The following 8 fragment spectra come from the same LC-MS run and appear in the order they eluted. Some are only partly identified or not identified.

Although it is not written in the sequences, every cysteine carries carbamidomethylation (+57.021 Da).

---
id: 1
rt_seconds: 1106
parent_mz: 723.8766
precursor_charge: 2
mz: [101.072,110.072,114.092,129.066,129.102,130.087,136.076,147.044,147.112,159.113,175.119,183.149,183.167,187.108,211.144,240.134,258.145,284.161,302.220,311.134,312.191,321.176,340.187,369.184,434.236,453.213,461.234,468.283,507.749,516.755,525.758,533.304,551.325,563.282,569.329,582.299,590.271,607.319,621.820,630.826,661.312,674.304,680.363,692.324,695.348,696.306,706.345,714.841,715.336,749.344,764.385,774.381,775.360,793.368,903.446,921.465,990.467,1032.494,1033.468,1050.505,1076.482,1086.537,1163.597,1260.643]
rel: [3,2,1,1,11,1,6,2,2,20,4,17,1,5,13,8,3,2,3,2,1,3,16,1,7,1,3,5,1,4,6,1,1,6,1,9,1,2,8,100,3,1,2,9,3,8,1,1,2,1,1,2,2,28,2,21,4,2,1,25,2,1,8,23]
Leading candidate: SVPLEKTEEGTTR
Confidence in the match: 0.99
Elemental formula: C60H103N17O24
Bonds covered: 10 of 12
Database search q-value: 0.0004
Measured neutral mass: 1445.739 Da
Peak identities: 630.826 [y11²⁺], 793.368 [y7], 1050.505 [y9], 1260.643 [y11], 921.465 [y8], 159.113 [a2], 183.149 [internal PL-CO], 340.187 [internal PLE], 211.144 [internal PL], 692.324 [y6], 582.299 [y10²⁺], 1163.597 [y10], 621.820 [y11-H2O²⁺], 240.134 [internal EK-H2O], 434.236 [y4], 525.758 [y9²⁺], 563.282 [y5], 468.283 [internal PLEK], 187.108 [b2], 516.755 [y9-H2O²⁺], 175.119 [y1], 258.145 [internal EK], 461.234 [y8²⁺], 775.360 [y7-H2O], 284.161 [b3], 903.446 [y8-H2O], 1032.494 [y9-H2O], 680.363 [y12²⁺], 674.304 [y6-H2O], 569.329 [internal PLEKT]

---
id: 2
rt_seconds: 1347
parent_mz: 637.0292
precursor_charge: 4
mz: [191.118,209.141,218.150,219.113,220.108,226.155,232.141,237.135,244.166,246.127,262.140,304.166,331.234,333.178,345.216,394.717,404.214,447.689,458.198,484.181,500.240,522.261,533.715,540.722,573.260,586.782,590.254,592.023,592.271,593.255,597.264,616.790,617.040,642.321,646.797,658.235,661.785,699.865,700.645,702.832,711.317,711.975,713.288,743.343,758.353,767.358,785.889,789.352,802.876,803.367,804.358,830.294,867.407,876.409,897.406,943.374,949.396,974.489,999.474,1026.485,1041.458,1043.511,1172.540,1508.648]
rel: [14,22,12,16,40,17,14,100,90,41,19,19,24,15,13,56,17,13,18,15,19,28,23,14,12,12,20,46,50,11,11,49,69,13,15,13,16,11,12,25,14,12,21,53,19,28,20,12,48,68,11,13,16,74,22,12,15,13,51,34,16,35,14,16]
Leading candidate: no peptide assigned
Measured neutral mass: 2544.088 Da

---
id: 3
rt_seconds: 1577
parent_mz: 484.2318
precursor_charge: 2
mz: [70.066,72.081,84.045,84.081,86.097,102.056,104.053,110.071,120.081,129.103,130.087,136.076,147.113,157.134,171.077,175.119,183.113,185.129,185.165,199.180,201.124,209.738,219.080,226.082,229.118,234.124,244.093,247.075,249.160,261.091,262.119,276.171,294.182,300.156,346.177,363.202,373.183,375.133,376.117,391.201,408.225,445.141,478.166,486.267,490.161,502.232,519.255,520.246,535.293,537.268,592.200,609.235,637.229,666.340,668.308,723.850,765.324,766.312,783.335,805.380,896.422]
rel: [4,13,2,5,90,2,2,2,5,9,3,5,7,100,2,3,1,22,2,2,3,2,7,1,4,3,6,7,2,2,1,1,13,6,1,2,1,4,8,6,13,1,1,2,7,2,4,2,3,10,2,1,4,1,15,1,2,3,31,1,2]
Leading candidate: ALDMENFK
Confidence in the match: 0.99
Elemental formula: C42H66N10O14S
Bonds covered: 7 of 7
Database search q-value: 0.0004
Measured neutral mass: 966.449 Da
Peak identities: 157.134 [a2], 86.097 [immonium L/I], 783.335 [y6], 185.129 [b2], 668.308 [y5], 408.225 [y3], 294.182 [y2], 537.268 [y4], 129.103 [y1-H2O], 376.117 [internal DME], 247.075 [internal DM], 219.080 [internal DM-CO], 490.161 [internal DMEN], 147.113 [y1], 300.156 [b3], 391.201 [y3-NH3], 244.093 [internal EN], 84.081 [immonium K-NH3], 120.081 [immonium F], 229.118 [internal LD], 519.255 [y4-H2O], 375.133 [internal MEN], 766.312 [y6-NH3], 201.124 [internal LD-CO], 234.124 [internal NF-CO], 130.087 [y1-NH3], 104.053 [immonium M], 520.246 [y4-NH3], 896.422 [y7], 765.324 [y6-H2O], 261.091 [internal ME], 84.045 [immonium E-H2O], 102.056 [immonium E], 262.119 [internal NF], 276.171 [y2-H2O], 226.082 [internal EN-H2O]

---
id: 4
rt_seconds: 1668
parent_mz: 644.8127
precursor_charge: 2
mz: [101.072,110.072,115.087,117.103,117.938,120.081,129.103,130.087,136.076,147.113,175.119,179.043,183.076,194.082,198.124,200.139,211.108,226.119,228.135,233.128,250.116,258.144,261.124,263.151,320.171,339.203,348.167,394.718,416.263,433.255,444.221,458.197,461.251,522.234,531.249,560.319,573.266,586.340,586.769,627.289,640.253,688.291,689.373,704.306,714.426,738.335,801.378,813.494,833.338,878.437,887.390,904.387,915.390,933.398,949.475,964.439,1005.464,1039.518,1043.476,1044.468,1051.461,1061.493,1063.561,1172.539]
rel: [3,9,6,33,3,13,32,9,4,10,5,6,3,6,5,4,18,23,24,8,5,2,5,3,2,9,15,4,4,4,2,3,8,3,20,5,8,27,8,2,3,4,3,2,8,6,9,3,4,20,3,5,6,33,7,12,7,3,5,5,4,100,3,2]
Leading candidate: no reliable match
Measured neutral mass: 1287.611 Da

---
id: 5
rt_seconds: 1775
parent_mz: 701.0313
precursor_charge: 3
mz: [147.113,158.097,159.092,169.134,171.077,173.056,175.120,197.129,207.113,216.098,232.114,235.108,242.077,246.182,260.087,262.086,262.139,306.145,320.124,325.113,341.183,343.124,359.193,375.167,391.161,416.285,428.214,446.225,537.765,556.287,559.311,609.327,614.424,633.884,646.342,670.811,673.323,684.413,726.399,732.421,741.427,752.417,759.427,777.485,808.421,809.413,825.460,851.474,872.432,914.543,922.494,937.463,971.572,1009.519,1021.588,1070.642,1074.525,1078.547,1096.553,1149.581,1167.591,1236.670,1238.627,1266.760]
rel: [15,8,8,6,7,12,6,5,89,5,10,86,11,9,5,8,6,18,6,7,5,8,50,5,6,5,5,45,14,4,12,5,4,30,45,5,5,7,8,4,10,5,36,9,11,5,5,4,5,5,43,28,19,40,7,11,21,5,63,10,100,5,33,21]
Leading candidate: DGSTCVNTPVVGHYVVAVVK
Confidence in the match: 0.99
Elemental formula: C92H149N25O29S
Bonds covered: 13 of 19
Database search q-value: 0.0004
Measured neutral mass: 2100.072 Da
Peak identities: 633.884 [y12²⁺], 1266.760 [y12], 971.572 [y9], 147.113 [y1], 173.056 [b2], 1070.642 [y10], 242.077 [b3-H2O], 741.427 [y14²⁺], 777.485 [y7], 246.182 [y2], 343.124 [b4-H2O], 684.413 [y13²⁺], 416.285 [y4], 260.087 [b3], 914.543 [y8], 732.421 [y14-H2O²⁺], 614.424 [y6]
Another precursor seems to contribute: YAASSYLSLSPDK [z=2] - 235.108 [b2], 262.139 [y2], 306.145 [b3], 359.193 [y3], 446.225 [y4], 559.311 [y5], 646.342 [y6], 759.427 [y7], 922.494 [y8], 1009.519 [y9], 1096.553 [y10], 1167.591 [y11], 1238.627 [y12]

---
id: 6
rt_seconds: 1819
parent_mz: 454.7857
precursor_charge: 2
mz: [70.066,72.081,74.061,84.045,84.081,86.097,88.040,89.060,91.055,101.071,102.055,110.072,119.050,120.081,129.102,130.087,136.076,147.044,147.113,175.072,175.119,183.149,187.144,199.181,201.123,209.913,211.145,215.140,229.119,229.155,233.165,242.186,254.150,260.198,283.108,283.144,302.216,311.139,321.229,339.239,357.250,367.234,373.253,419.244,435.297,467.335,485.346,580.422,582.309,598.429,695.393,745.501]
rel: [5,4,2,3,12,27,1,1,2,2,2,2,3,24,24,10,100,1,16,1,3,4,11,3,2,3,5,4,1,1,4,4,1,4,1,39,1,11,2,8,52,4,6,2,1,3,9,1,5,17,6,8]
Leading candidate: no peptide assigned
Measured neutral mass: 907.557 Da

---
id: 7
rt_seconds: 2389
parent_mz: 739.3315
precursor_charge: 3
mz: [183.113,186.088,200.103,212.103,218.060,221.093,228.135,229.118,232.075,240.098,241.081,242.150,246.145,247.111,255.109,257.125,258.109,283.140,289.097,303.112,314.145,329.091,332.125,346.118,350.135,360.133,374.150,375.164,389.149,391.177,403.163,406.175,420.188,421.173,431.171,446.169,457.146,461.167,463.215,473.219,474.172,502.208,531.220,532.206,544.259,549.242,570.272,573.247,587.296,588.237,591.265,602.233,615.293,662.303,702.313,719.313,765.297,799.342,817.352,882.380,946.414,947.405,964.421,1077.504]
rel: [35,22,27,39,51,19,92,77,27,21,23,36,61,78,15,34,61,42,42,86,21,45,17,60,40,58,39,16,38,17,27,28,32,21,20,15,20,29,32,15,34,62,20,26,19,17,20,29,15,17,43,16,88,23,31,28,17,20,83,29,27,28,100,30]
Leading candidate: AACAQLSDFLQEYGAQGCQV
Confidence in the match: 0.99
Elemental formula: C93H142N26O33S2
Bonds covered: 11 of 19
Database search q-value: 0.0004
Measured neutral mass: 2214.973 Da
Peak identities: 964.421 [b9], 228.135 [y2-H2O], 615.293 [b6], 303.112 [b3], 817.352 [b8], 229.118 [y2-NH3], 502.208 [b5], 258.109 [internal QE], 246.145 [y2], 346.118 [internal QGC], 360.133 [internal CAQ], 218.060 [internal GC], 289.097 [internal CQ], 350.135 [internal SDF], 374.150 [b4], 389.149 [y3-NH3], 242.150 [internal QL], 257.125 [internal GAQ], 420.188 [internal YGAQ], 1077.504 [b10], 882.380 [y8], 406.175 [y3], 719.313 [y7], 946.414 [b9-H2O], 232.075 [internal AC], 200.103 [internal AQ], 403.163 [internal QEY-H2O], 186.088 [internal QG], 314.145 [internal GAQG], 240.098 [internal QE-H2O], 421.173 [internal QEY], 799.342 [b8-H2O], 431.171 [internal ACAQ], 221.093 [internal YG], 332.125 [internal SDF-H2O], 446.169 [y4-NH3], 473.219 [internal CAQL], 587.296 [a6]

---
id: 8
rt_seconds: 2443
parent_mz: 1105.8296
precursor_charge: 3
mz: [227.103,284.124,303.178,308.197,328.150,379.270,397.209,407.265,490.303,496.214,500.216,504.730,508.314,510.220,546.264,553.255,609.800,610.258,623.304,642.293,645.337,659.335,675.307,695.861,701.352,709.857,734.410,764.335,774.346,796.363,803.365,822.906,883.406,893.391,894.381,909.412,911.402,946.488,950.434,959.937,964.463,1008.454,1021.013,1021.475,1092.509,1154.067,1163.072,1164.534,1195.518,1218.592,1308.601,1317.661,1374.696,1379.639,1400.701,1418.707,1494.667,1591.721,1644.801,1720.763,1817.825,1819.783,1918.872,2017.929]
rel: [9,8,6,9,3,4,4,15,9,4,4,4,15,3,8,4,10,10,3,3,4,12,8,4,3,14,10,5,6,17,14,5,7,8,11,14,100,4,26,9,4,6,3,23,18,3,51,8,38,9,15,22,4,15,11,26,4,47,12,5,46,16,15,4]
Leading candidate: no confident match
Measured neutral mass: 3314.467 Da

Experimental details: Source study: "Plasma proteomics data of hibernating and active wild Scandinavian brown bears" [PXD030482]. The sample comes from Ursus arctos arctos. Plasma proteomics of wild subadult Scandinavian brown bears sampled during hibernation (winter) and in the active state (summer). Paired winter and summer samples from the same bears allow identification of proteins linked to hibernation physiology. Recorded for this sample: material: blood plasma (EDTA); extract: 50K MWCO filter permeate. Proteins were cut into peptides with trypsin. Spectra were recorded on Q Exactive HF using HCD fragmentation.